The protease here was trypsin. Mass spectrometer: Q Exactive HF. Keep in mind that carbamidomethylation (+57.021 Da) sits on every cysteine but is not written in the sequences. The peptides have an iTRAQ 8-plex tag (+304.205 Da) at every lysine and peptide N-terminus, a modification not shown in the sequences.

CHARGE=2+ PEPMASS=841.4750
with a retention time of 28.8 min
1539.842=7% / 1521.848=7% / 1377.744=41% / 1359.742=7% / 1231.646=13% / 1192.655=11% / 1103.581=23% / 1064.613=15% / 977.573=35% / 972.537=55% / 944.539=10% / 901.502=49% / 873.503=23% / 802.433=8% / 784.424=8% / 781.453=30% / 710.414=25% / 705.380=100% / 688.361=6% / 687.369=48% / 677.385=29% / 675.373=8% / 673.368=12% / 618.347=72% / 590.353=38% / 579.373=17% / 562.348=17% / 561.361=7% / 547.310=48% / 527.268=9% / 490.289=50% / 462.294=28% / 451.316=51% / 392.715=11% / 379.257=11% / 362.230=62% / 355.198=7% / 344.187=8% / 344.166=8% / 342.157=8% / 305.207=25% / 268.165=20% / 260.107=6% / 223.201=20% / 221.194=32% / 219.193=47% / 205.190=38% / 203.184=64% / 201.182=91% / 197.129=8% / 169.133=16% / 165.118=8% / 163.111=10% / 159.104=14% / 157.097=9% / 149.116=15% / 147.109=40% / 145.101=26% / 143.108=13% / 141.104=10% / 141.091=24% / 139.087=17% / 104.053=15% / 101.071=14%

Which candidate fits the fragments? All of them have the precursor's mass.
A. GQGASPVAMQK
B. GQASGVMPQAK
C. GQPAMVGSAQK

A; GQGASPVAMQK. For the b and y ions, the match counts are 17 for A, 7 for B and 7 for C.

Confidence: 0.99
Peaks accounted for:
451.316 → y1
579.373 → y2
710.414 → y3
781.453 → y4
977.573 → y6
1064.613 → y7
1192.655 → y9
362.230 → b1
490.289 → b2
547.310 → b3
618.347 → b4
705.380 → b5
802.433 → b6
901.502 → b7
972.537 → b8
1103.581 → b9
1231.646 → b10
561.361 → y2-H2O
562.348 → y2-NH3
687.369 → b5-H2O
688.361 → b5-NH3
784.424 → b6-H2O
462.294 → a2
590.353 → a4
677.385 → a5
873.503 → a7
944.539 → a8
169.133 → internal PV-CO
197.129 → internal PV
260.107 → internal MQ
268.165 → internal PVA
355.198 → internal ASPV
101.071 → immonium Q
104.053 → immonium M